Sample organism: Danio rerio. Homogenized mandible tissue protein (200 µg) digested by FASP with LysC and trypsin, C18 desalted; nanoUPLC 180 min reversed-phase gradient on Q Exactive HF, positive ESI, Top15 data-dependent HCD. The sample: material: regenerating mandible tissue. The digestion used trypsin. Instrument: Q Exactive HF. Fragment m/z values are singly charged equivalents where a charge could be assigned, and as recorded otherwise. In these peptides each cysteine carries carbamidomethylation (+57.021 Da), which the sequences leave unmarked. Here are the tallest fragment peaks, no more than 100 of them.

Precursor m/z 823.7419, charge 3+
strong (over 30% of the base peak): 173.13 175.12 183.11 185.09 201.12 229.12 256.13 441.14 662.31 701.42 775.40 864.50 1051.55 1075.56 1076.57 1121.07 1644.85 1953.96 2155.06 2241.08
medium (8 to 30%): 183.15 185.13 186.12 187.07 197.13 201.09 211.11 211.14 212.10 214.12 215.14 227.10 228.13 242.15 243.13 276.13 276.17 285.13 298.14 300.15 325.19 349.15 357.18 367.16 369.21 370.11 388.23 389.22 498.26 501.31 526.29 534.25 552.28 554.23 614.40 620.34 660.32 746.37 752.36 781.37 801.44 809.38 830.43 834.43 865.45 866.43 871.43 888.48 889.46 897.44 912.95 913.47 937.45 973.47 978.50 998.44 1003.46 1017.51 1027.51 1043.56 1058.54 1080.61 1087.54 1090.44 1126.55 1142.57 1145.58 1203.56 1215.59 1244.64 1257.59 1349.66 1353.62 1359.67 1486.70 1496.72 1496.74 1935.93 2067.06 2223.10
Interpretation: EVSSLESQLHDVQELLQEETR
P(correct): 99%
PTMs: none | Formula: C103H169N29O41 | Calculated mass: 2468.2031 Da | Precursor mass error: +0.3 ppm | Backbone bonds with an ion: 15 of 20 | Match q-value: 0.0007 | Protein's organism: Danio rerio | Precursor neutral mass: 2468.204 Da
Interpreted peaks: 175.12 [y1] | 276.17 [y2] | 534.25 [y4] | 662.31 [y5] | 775.40 [y6] | 888.48 [y7] | 1017.51 [y8] | 1145.58 [y9] | 1244.64 [y10] | 1359.67 [y11] | 1496.74 [y12] | 912.95 [y15++] | 1953.96 [y16] | 2067.06 [y17] | 2241.08 [y19] | 1121.07 [y19++] | 229.12 [b2] | 973.47 [b9] | 1935.93 [b17] | 2223.10 [y19-H2O] | 211.11 [b2-H2O] | 298.14 [b3-H2O] | 498.26 [b5-H2O] | 201.12 [a2] | 357.18 [internal-VQE]